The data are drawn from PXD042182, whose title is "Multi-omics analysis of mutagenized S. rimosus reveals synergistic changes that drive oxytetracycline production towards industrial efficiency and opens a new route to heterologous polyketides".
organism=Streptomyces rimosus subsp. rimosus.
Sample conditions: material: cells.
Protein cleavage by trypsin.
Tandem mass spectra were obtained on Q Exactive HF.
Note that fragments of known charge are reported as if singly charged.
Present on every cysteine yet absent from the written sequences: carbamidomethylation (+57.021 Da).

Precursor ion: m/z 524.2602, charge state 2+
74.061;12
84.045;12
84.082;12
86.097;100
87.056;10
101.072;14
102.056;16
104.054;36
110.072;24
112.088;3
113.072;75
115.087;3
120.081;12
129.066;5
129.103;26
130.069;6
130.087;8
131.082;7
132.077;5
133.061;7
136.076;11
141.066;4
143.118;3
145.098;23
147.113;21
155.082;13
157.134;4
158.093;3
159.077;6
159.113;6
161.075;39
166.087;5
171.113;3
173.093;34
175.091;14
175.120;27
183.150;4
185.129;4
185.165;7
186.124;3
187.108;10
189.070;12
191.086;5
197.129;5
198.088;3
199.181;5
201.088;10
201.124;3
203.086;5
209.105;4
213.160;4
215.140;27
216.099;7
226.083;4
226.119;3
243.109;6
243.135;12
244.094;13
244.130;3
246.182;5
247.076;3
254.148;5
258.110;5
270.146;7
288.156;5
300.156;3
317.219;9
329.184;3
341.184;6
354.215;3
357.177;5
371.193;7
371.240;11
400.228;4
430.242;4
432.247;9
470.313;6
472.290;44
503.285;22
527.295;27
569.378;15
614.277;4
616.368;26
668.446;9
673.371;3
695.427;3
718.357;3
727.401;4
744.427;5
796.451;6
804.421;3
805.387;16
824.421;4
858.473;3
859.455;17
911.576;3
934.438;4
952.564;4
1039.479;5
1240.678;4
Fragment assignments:
y1 +R: 175.12
y4 +PSL: 472.29
y6 +MD: 718.36
y7 +S: 805.39
y8 +E: 934.44
b2 +LE: 243.14
y1-NH3: 158.09
a2: 215.14
imm. E-H2O: 84.05
imm. L/I: 86.10
imm. E: 102.06
imm. M: 104.05
imm. R-NH3: 112.09
Candidate sequences:
- LESMDPSLR - 98%
Molecular formula: C43H74N12O16S
Theoretical neutral mass: 1046.5066 Da
Precursor error: -0.8 ppm
Cleavages seen: 5 of 8
Protein match: Nudix hydrolase domain-containing protein (SRIMR7_19435, A0ABY3Z2L2)
Stretches of unproven order: M4-D5, P6-L8